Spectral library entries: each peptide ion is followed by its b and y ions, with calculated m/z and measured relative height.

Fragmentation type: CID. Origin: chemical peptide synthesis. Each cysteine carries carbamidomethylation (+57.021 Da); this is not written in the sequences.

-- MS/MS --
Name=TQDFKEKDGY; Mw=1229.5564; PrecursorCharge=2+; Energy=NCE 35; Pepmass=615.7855
M/Z | abundance | annotation
1049.490 | 30 | b9
1001.457 | 999 | y8
992.468 | 120 | b8
886.430 | 559 | y7
877.441 | 160 | b7
749.346 | 160 | b6
739.362 | 360 | y6
620.304 | 30 | b5
565.262 | 130 | y9++
525.249 | 220 | b9++
501.232 | 280 | y8++
496.738 | 519 | b8++
492.209 | 130 | b4
482.225 | 240 | y4
443.719 | 130 | y7++
439.224 | 50 | b7++
370.185 | 10 | y6++
354.130 | 40 | y3
345.140 | 340 | b3
310.656 | 40 | b5++
239.103 | 80 | y2
230.114 | 290 | b2
182.081 | 30 | y1

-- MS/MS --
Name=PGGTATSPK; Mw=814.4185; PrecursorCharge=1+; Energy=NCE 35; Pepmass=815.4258
M/Z | abundance | annotation
718.373 | 281 | y8
669.320 | 375 | b8
661.352 | 500 | y7
604.330 | 156 | y6
572.267 | 999 | b7
503.282 | 375 | y5
485.235 | 281 | b6
432.245 | 624 | y4
384.188 | 343 | b5
331.198 | 500 | y3
313.151 | 250 | b4
244.166 | 125 | y2

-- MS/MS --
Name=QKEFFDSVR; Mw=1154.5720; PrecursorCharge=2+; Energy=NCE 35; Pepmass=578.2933
M/Z | abundance | annotation
1027.521 | 40 | y8
981.468 | 50 | b8
899.426 | 999 | y7
882.399 | 30 | b7
795.367 | 170 | b6
770.383 | 549 | y6
680.340 | 40 | b5
623.315 | 480 | y5
533.272 | 130 | b4
514.264 | 280 | y8++
491.237 | 60 | b8++
476.246 | 370 | y4
450.217 | 50 | y7++
441.703 | 50 | b7++
386.203 | 140 | b3
385.695 | 60 | y6++
361.219 | 669 | y3
340.674 | 20 | b5++
312.161 | 30 | y5++
274.187 | 60 | y2
257.161 | 60 | b2
175.119 | 110 | y1

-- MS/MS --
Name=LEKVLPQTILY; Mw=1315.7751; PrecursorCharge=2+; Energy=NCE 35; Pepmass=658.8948
M/Z | abundance | annotation
1135.708 | 60 | b10
1074.656 | 30 | y9
1022.624 | 370 | b9
946.561 | 50 | y8
909.540 | 60 | b8
847.492 | 50 | y7
808.493 | 40 | b7
734.408 | 999 | y6
680.434 | 20 | b6
637.356 | 30 | y5
602.353 | 20 | y10++
583.381 | 799 | b5
568.358 | 899 | b10++
537.832 | 30 | y9++
511.816 | 460 | b9++
509.297 | 50 | y4
470.297 | 50 | b4
455.274 | 80 | b8++
408.249 | 20 | y3
371.229 | 50 | b3
295.165 | 280 | y2

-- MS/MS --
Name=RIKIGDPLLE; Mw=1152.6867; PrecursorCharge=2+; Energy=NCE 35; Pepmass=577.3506
M/Z | abundance | annotation
1006.641 | 20 | b9
893.557 | 160 | b8
780.473 | 20 | b7
756.414 | 20 | y7
683.420 | 999 | b6
643.330 | 10 | y6
586.308 | 30 | y5
568.393 | 170 | b5
511.371 | 130 | b4
503.824 | 999 | b9++
499.300 | 20 | y9++
471.281 | 509 | y4
447.282 | 559 | b8++
398.287 | 110 | b3
374.229 | 10 | y3
342.214 | 20 | b6++
270.192 | 60 | b2
261.145 | 120 | y2

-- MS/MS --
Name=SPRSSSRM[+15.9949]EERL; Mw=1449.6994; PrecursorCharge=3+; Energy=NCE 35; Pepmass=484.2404
M/Z | abundance | annotation
582.259 | 67 | b10++
517.738 | 200 | b9++
453.217 | 266 | b8++
425.216 | 999 | y6++
417.246 | 133 | y3
379.699 | 67 | b7++

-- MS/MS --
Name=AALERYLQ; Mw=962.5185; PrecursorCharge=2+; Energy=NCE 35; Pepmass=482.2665
M/Z | abundance | annotation
821.452 | 250 | y6
817.457 | 919 | b7
708.367 | 330 | y5
704.373 | 160 | b6
579.325 | 160 | y4
541.309 | 80 | b5
446.748 | 70 | y7++
423.224 | 70 | y3
411.229 | 999 | y6++
409.232 | 90 | b7++
385.208 | 60 | b4
260.160 | 90 | y2
256.166 | 80 | b3
147.076 | 210 | y1
143.081 | 30 | b2

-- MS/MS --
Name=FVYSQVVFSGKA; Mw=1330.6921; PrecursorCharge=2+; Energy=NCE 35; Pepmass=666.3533
M/Z | abundance | annotation
1184.631 | 20 | y11
1114.557 | 60 | b10
1085.563 | 999 | y10
1057.535 | 100 | b9
970.503 | 350 | b8
922.499 | 280 | y9
835.467 | 110 | y8
823.435 | 639 | b7
724.366 | 490 | b6
707.409 | 230 | y7
625.298 | 180 | b5
621.830 | 270 | b11++
608.340 | 470 | y6
592.819 | 10 | y11++
543.285 | 370 | y10++
509.272 | 889 | y5
497.239 | 80 | b4
410.207 | 100 | b3
362.203 | 539 | y4
275.171 | 130 | y3
247.144 | 270 | b2
218.150 | 50 | y2